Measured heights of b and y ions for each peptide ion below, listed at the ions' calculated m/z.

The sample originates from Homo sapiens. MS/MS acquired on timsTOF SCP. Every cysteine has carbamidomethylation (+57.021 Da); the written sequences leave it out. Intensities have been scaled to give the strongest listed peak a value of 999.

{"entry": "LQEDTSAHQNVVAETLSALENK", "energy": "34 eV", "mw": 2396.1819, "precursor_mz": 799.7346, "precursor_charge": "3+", "moz": [242.15,390.20,486.22,503.28,538.29,562.75,574.32,587.27,612.29,661.35,661.82,697.34,745.34,761.86,774.44,812.38,826.93,875.48,1004.53,1075.56,1078.53,1174.63], "y": [100,688,662,477,397,271,261,367,999,346,442,648,286,472,321,592,311,171,361,598,422,336], "assignment": ["b2","y3","b4","y4","y10²⁺","b10²⁺","y5","b5","b11²⁺","y6","b12²⁺","b13²⁺","b7","b14²⁺","y7","b15²⁺","y15²⁺","y8","y9","y10","y20²⁺","y11"]}

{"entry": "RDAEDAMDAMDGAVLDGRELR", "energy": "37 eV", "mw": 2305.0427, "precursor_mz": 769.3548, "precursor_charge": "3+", "moz": [288.20,315.69,373.20,472.22,543.31,587.24,658.28,675.26,701.86,724.79,789.32,858.48,904.35,975.38,1221.45], "y": [523,799,744,579,661,489,386,868,847,779,434,772,999,413,241], "assignment": ["y2","y5²⁺","y6²⁺","b4","y10²⁺","b5","b6","b13²⁺","y13²⁺","b14²⁺","b7","y7","b8","b9","b11"]}

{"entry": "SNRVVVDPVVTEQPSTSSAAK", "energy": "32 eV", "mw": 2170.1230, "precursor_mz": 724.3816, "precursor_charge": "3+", "moz": [374.70,434.24,701.36,712.38,748.38,770.42,808.41,867.47,876.44,1065.61,1106.53], "y": [605,668,536,999,121,494,510,189,379,284,121], "assignment": ["y8²⁺","b8²⁺","y14²⁺","b13²⁺","y8","b7","y16²⁺","b8","y9","b10","y11"]}

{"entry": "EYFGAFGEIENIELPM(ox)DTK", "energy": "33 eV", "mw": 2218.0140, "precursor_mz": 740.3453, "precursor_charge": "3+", "moz": [248.16,293.11,304.14,360.68,363.19,440.18,497.20,510.22,538.77,568.24,607.28,715.31,720.36,772.33,849.40,901.37,962.49,963.96,1014.46,1076.53,1143.50,1205.57,1257.54], "y": [312,363,753,460,133,324,304,125,574,176,999,343,644,39,640,390,261,94,226,199,269,261,297], "assignment": ["y2","b2","y5²⁺","y6²⁺","y3","b3","b4","y4","y9²⁺","b5","y5","b6","y6","b7","y7","b8","y8","y17²⁺","b9","y9","b10","y10","b11"]}

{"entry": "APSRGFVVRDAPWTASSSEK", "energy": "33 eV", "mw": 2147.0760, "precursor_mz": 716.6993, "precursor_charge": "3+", "moz": [363.19,450.22,537.25,543.30,608.29,715.39,717.35,806.42,895.42,936.97,992.47,1001.49], "y": [200,309,515,569,478,182,999,793,236,545,388,466], "assignment": ["y3","y4","y5","b10²⁺","y6","b7","y13²⁺","b15²⁺","y8","b18²⁺","y9","b19²⁺"]}

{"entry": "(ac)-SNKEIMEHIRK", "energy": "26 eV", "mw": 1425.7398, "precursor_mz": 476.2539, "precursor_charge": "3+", "moz": [277.18,303.21,341.70,553.36,614.31,682.40,745.35,874.40], "y": [214,259,250,405,234,999,231,166], "assignment": ["y4²⁺","y2","y5²⁺","y4","b5","y5","b6","b7"]}

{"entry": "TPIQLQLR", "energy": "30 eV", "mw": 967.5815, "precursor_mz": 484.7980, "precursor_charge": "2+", "moz": [416.26,529.35,657.40,770.49,867.54], "y": [629,549,999,210,280], "assignment": ["y3","y4","y5","y6","y7"]}

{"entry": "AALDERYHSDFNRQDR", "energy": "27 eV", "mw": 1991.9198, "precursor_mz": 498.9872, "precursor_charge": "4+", "moz": [418.20,418.21,475.73,519.24,587.77,656.34,788.37], "y": [999,253,929,837,809,457,77], "assignment": ["y3","y6²⁺","y7²⁺","y8²⁺","y9²⁺","b6","b13²⁺"]}

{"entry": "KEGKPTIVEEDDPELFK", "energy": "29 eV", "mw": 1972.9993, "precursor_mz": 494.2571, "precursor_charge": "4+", "moz": [294.18,317.18,407.27,443.26,491.78,536.31,556.30,613.82,633.36,671.33,748.39,754.45,982.56], "y": [377,728,496,377,417,370,999,734,615,655,596,602,562], "assignment": ["y2","y5²⁺","y3","b4","b9²⁺","y4","b10²⁺","b11²⁺","y5","b12²⁺","y6","b7","b9"]}

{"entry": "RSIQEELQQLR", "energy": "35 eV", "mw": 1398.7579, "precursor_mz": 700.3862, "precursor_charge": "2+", "moz": [357.22,485.28,544.32,614.33,657.40,743.37,786.45,915.49,984.51,1043.55,1156.63], "y": [252,681,598,859,607,850,999,196,486,635,756], "assignment": ["b3","b4","y4","b5","y5","b6","y6","y7","b8","y8","y9"]}

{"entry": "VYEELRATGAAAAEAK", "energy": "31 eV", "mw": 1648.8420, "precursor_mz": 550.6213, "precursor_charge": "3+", "moz": [347.19,392.18,418.23,489.27,508.78,521.22,545.78,560.30,565.32,629.84,631.34,688.36,694.36,775.89,789.41,790.41,860.45,861.45], "y": [270,373,472,324,671,207,414,405,572,760,301,414,999,599,189,283,153,239], "assignment": ["y3","b3","y4","y5","y11²⁺","b4","b10²⁺","y6","y12²⁺","y13²⁺","y7","y8","y14²⁺","y15²⁺","y9","b6","y10","b7"]}

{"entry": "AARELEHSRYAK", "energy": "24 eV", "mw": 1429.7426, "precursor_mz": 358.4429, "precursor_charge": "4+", "moz": [299.18,312.68,381.21,428.23,537.31,566.79,607.31,624.35,670.35], "y": [532,663,671,773,430,999,860,933,416], "assignment": ["b3","y5²⁺","y6²⁺","b4","y4","y9²⁺","b10²⁺","y5","b6"]}

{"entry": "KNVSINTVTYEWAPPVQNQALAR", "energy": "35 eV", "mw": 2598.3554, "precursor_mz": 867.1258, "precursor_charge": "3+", "moz": [246.16,359.24,428.75,429.25,430.28,450.26,479.27,498.78,542.33,547.31,558.34,582.83,625.32,672.38,675.87,718.36,753.88,757.42,800.44,802.41,850.94,856.49,872.44,899.51,957.54,996.56,1093.61,1164.65,1213.13,1249.64,1479.77,1506.76], "y": [270,377,305,210,258,28,490,386,182,999,286,415,484,292,314,330,330,151,254,355,192,292,333,189,339,273,163,94,292,31,91,101], "assignment": ["y2","y3","b8²⁺","b4","y4","y8²⁺","b9²⁺","y9²⁺","b5","y10²⁺","y5","y11²⁺","b11²⁺","y6","y12²⁺","b12²⁺","b13²⁺","b7","y7","b14²⁺","b15²⁺","b8","y15²⁺","y8","b9","y9","y10","y11","b22²⁺","b11","y13","b13"]}